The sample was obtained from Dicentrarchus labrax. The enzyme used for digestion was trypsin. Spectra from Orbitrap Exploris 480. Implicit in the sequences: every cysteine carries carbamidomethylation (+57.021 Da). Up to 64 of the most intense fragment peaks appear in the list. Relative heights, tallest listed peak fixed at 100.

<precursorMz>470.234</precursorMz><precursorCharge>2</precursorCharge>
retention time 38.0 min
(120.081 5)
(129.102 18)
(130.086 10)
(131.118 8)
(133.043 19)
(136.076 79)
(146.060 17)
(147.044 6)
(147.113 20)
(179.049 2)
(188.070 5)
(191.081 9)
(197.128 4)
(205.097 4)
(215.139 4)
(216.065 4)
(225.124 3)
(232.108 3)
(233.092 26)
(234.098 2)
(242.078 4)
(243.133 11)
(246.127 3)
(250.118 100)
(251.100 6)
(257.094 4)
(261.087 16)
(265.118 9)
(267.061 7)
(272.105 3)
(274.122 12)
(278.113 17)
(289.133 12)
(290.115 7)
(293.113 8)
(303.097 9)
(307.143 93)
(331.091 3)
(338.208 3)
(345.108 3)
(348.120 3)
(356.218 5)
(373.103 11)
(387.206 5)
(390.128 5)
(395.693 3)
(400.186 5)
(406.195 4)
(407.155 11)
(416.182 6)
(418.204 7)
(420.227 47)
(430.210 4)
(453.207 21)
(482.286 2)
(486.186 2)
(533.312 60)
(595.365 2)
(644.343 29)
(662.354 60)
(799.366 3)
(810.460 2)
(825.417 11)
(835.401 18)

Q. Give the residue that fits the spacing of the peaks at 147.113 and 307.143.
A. A gap of 160.030 fits cysteine (C) with carbamidomethylation, residue mass 160.031.

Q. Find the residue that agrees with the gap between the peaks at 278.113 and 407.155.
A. The peaks are 129.042 apart, matching glutamate (E) with residue mass 129.043.

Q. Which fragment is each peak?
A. 147.113 (y1 +K), 307.143 (y2 +C), 420.227 (y3 +L), 533.312 (y4 +L), 662.354 (y5 +E), 825.417 (y6 +Y), 278.113 (b2 +NY), 407.155 (b3 +E), 129.102 (y1-H2O), 130.086 (y1-NH3), 289.133 (y2-H2O), 290.115 (y2-NH3), 644.343 (y5-H2O), 261.087 (b2-NH3), 390.128 (b3-NH3), 250.118 (a2), 215.139 (internal EL-CO), 225.124 (internal EL-H2O), 243.133 (internal EL), 246.127 (internal LC-CO), 265.118 (internal YE-CO), 274.122 (internal LC), 293.113 (internal YE), 338.208 (internal ELL-H2O), 356.218 (internal ELL), 387.206 (internal LLC), 406.195 (internal YEL), 133.043 (immonium C(cam)), 136.076 (immonium Y)

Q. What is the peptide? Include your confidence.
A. NYELLCK (99%)